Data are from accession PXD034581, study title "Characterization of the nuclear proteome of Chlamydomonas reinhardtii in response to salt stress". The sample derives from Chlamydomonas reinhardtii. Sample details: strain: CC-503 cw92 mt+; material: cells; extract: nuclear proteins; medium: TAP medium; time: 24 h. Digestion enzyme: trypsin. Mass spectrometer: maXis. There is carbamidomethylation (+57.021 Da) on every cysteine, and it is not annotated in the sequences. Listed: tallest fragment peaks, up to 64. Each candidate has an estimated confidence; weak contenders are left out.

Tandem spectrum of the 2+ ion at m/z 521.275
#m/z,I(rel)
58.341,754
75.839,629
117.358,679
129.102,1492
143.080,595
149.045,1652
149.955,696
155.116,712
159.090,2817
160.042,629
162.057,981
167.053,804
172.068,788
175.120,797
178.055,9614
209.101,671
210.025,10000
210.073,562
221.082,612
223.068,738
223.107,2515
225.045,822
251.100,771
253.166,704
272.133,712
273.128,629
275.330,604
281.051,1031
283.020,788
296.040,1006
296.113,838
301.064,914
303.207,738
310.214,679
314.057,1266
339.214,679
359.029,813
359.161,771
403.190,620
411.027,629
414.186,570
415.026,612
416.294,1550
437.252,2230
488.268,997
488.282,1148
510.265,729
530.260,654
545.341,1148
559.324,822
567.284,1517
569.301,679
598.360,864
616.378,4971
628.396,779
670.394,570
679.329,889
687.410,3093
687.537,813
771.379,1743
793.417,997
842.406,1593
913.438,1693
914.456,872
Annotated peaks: y1 +R 175.120, y5 567.284, y7 +GF 771.379, y8 +A 842.406, y9 +A 913.438, y4-NH3 403.190, b3-H2O 253.166
Assignment: KAAGFFGTSR (fairly high, 90%)
Modifications: none
Species: Chlamydomonas reinhardtii
Stretches of unproven order: G4-F5, F6-S9